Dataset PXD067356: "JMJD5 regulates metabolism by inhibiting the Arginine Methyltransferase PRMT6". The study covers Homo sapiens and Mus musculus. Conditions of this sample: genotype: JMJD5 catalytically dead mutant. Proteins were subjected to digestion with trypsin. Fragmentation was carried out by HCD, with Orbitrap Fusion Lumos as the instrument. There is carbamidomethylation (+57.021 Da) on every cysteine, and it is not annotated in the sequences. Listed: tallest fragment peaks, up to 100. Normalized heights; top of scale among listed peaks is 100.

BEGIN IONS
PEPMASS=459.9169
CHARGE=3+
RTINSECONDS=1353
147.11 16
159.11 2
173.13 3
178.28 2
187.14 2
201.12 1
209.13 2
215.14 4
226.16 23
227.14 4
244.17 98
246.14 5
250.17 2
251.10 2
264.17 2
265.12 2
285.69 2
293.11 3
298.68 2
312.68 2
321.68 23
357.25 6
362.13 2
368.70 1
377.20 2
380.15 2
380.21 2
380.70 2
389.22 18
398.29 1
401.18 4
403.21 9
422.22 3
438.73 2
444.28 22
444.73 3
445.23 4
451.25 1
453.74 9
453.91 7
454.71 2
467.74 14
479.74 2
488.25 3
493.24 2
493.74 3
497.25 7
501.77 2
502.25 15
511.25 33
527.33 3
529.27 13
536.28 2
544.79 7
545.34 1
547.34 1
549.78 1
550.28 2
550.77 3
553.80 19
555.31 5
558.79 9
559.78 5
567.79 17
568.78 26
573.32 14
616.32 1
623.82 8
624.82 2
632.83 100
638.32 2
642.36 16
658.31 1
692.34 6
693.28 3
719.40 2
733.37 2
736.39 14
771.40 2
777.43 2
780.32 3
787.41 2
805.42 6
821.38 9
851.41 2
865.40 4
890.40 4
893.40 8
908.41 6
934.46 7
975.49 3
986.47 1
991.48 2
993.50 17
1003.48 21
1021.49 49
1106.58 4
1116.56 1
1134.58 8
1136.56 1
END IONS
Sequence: IKREDYESLPK, 99%
Chemical formula: C61H100N16O20
Precursor error: -0.8 ppm
Cleavages seen: 10 of 10
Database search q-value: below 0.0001
From protein: Deoxynucleoside triphosphate triphosphohydrolase SAMHD1 (SAMHD1, Q9Y3Z3)
Organism: Homo sapiens
Neutral mass: 1376.729 Da
Peaks accounted for: 632.83 is y10 2+; 244.17 is y2; 1021.49 is b8; 511.25 is b8 2+; 568.78 is y9 2+; 321.68 is b5 2+; 226.16 is y2-H2O; 444.28 is y4; 1003.48 is b8-H2O; 993.50 is a8; 567.79 is b9 2+; 642.36 is b5; 147.11 is y1; 502.25 is b8-H2O 2+; 573.32 is y5; 736.39 is y6; 467.74 is b7 2+; 529.27 is int. KRED; 403.21 is b6 2+; 558.79 is b9-H2O 2+; 1134.58 is b9; 623.82 is y10-H2O 2+; 453.91 is p-H2O 3+; 934.46 is b7; 805.42 is b6; 357.25 is y3; 559.78 is y9-H2O 2+; 555.31 is y5-H2O; 401.18 is int. RED; 1106.58 is a9; 227.14 is y2-NH3; 422.22 is y10 3+; 173.13 is int. SL-CO; 293.11 is int. YE; 527.33 is b4; 380.15 is int. YES; 265.12 is int. YE-CO; 312.68 is b5-H2O 2+; 787.41 is b6-H2O; 851.41 is y7; 264.17 is b4 2+; 777.43 is a6; 362.13 is int. YES-H2O; 1116.56 is b9-H2O; 398.29 is b3; 1136.56 is y9; 201.12 is int. SL; 616.32 is b10 2+; 368.70 is y6 2+